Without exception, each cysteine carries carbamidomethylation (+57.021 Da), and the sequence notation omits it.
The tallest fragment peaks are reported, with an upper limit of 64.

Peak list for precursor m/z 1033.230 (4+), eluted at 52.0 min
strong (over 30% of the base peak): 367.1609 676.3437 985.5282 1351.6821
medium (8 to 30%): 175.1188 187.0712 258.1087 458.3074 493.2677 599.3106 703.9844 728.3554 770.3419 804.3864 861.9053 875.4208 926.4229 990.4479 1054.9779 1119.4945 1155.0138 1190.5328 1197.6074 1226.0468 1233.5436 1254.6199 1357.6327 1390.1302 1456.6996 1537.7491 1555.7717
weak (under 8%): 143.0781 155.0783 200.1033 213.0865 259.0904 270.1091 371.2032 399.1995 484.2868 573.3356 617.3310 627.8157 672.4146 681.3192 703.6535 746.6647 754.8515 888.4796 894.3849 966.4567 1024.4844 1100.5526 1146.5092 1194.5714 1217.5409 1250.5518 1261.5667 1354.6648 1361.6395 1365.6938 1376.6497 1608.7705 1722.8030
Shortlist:
1) RVDIDEFDENKFVDEQEEAAAAAGEPGPDPSEVDGLLR (confidence 99%)
Bonds covered: 29 of 37; Protein's organism: Bos taurus
Peak annotations:
- 676.34: y13(2+)
- 1351.68: y13
- 985.53: y9
- 367.16: internal-PGPD
- 990.45: b8
- 1119.49: b9
- 804.39: b13(2+)
- 458.31: y4
- 599.31: b5
- 1390.13: b25(2+)
- 1254.62: y12
- 493.27: y9(2+)
- 1197.61: y11
- 1054.98: b17(2+)
- 1190.53: b20(2+)
- 1155.01: b19(2+)
- 728.36: b6
- 926.42: b15(2+)
- 1537.75: y15
- 1233.54: b10
- 258.11: internal-EQ
- 861.91: b14(2+)
- 875.42: b7
- 703.98: b17(3+) isotope
- 770.34: b19(3+)
- 175.12: y1
- 187.07: internal-GE
- 1226.05: b21(2+)
- 371.20: b3
- 213.09: internal-PD
- 270.11: internal-GPD
- 1261.57: b22(2+)
- 1361.64: b11
- 1608.77: y16
- 754.85: b12(2+)
- 746.66: b18(3+)
- 627.82: y12(2+)
- 1100.55: y10
- 703.65: b17(3+)
- 573.34: y5
- 259.09: internal-EE
- 1146.51: b19-NH3(2+)
- 888.48: y8
- 1217.54: b21-NH3(2+)
- 966.46: y28(3+)
- 1722.80: b14
- 484.29: b4
- 681.32: b11(2+)
- 200.10: internal-AAG

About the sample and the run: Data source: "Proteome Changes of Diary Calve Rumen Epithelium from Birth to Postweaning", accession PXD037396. The material is from Bos taurus. Experimental condition: strain: Holstein; material: rumen epithelium. The protease used was trypsin. Acquisition details: instrument Q Exactive HF, fragmentation HCD.